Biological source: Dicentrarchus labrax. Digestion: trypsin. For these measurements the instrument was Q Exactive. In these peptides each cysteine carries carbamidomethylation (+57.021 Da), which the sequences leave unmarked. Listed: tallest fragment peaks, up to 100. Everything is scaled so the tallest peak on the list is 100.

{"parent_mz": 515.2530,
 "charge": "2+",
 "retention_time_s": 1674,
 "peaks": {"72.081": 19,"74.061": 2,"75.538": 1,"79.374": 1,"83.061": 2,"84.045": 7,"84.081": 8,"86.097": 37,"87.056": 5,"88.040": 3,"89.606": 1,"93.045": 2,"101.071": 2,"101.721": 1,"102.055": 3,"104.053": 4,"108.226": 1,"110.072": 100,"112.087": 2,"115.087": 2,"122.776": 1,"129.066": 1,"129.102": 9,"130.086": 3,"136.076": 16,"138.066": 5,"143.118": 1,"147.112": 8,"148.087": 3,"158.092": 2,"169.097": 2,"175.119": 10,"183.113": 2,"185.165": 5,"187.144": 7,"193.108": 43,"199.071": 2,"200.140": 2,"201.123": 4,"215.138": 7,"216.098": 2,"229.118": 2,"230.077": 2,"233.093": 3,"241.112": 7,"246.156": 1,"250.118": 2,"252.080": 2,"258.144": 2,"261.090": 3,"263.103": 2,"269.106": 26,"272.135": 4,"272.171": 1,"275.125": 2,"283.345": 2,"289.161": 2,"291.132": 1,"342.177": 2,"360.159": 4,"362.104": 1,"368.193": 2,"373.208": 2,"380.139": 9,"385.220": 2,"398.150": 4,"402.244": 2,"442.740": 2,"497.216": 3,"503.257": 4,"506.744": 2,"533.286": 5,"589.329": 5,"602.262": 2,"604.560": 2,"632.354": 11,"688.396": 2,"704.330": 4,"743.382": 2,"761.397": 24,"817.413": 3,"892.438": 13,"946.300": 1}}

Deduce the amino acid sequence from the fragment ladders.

Precursor m/z 515.2530 at 2+ works out to 1028.491 Da neutral mass.

y fragments, read from the C-terminus, starting with one water and one proton (19.018):
y1 175.119: +156.101 = R
y2 289.161: +114.042 = N
y3 402.244: +113.083 = L/I
y4 533.286: +131.042 = M
y5 632.354: +99.068 = V
y6 761.397: +129.043 = E
y7 892.438: +131.041 = M
From the last y ion up to MH+: 137.06 = H

b series, reading in from the N-terminus, initial value a proton (1.007):
b2 269.106: +268.099 = perhaps H + M (order unknown)
b3 398.150: +129.044 = E
b4 497.216: +99.066 = V

Spectrum assigned to HMEVMINR (calc. 1028.490 Da). The mass differences alone cannot distinguish L from I.

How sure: 99%
Peak identities:
175.119,y1
289.161,y2
402.244,y3
533.286,y4
632.354,y5
761.397,y6
892.438,y7
269.106,b2
398.150,b3
497.216,b4
158.092,y1-NH3
272.135,y2-NH3
385.220,y3-NH3
743.382,y6-H2O
380.139,b3-H2O
241.112,a2
201.123,int. EV-CO
229.118,int. EV
233.093,int. ME-CO
261.090,int. ME
360.159,int. MEV
72.081,immonium V
84.045,immonium E-H2O
86.097,immonium L/I
87.056,immonium N
102.055,immonium E
104.053,immonium M
110.072,immonium H
112.087,immonium R-NH3